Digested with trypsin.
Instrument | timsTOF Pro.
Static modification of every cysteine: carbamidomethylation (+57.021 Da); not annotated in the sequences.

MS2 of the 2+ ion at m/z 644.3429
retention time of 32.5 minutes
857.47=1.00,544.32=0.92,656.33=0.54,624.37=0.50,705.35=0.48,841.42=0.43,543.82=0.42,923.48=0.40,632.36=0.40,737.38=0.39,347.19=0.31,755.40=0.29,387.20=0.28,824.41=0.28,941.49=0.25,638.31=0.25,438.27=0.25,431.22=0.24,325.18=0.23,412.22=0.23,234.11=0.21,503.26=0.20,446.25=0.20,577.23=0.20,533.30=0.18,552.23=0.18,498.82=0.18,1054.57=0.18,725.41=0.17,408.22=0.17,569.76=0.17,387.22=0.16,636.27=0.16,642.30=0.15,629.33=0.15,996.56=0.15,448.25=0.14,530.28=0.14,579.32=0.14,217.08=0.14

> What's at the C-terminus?
Glutamine (Q).

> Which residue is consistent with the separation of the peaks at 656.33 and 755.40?
Between the peaks lies a gap of 99.07, matching valine (V), for which the residue mass is 99.07.

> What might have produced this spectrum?
LSETPGAVSVISQ
Match probability: 0.99

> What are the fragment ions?
857.47 y9
656.33 b7
923.48 b10-H2O
632.36 y6
737.38 b8-H2O
347.19 y3
755.40 b8
824.41 b9-H2O
941.49 b10
638.31 b7-H2O
431.22 b4
234.11 y2
446.25 y4
533.30 y5
1054.57 b11
387.22 int(SVIS)
217.08 y2-NH3

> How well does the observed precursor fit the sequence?
By calculation the m/z is 644.3432, which means an error of -0.4 ppm.